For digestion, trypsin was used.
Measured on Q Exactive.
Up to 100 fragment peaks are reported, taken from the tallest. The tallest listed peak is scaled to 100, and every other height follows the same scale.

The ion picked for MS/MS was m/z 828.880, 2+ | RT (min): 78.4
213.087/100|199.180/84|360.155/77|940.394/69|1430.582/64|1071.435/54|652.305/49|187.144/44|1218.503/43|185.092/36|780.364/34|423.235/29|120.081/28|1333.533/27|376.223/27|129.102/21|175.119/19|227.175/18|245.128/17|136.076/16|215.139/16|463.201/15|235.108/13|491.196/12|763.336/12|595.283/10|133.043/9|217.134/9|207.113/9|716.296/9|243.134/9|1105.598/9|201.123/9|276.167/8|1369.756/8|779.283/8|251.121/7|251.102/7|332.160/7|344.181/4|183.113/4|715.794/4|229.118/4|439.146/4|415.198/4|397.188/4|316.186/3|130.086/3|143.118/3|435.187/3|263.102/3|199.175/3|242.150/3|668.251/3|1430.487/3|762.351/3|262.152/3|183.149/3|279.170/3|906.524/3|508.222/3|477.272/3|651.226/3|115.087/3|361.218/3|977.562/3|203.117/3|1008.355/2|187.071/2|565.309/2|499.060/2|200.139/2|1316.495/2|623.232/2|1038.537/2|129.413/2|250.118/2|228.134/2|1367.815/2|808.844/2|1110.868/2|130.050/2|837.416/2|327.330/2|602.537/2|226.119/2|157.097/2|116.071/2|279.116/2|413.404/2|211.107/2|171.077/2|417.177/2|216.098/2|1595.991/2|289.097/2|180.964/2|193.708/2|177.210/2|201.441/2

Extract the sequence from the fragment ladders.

Precursor at m/z 828.880 and 2+, hence neutral mass 1655.745 Da.

Here is the y series, read from the C-terminus and starting from water plus a proton (19.018):
y1 175.119: +156.101 = R
y2 276.167: +101.048 = T
y3 423.235: +147.068 = F
y5 595.283: +172.048 = a gap that may be D + G (this step gives no order)
y6 652.305: +57.022 = G
y7 780.364: +128.059 = Q
y8 940.394: +160.030 = C(+57.02)
y9 1071.435: +131.041 = M
y10 1218.503: +147.068 = F
y11 1333.533: +115.030 = D
y12 1430.582: +97.049 = P
Delta (MH+ - last y): 226.17 = possibly L/I + L/I

These steps get as far as [gap 226.17]PDFMC[Carbamidomethyl]QG[gap 172.048]FTR, leaving the gaps open.

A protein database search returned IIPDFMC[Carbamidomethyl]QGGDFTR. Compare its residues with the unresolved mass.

226.17 Da is II, whose residues add up to 226.168.
172.048 Da is GD, whose residues add up to 172.048.
Whole peptide: calculated 1655.744 Da, measured 1655.745.

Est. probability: 99%
Peak annotations:
F immonium 120.081
C(cam) immonium 133.043
y1 175.119
int. PD-CO 185.092
a2 199.180
int. PD 213.087
b2 227.175
int. DF-CO 235.108
int. FM-CO 251.121
int. DF 263.102
y2 276.167
int. FM 279.116
int. C[Carbamidomethyl]Q 289.097
int. PDF 360.155
y3 423.235
int. FMC[Carbamidomethyl] 439.146
int. PDFM 491.196
y5 595.283
int. PDFMC[Carbamidomethyl] 651.226
y6 652.305
y12^2 715.794
y7-H2O 762.351
y7-NH3 763.336
int. PDFMC[Carbamidomethyl]Q 779.283
y7 780.364
y8 940.394
y9 1071.435
y10 1218.503
y11-NH3 1316.495
y11 1333.533
y12 1430.582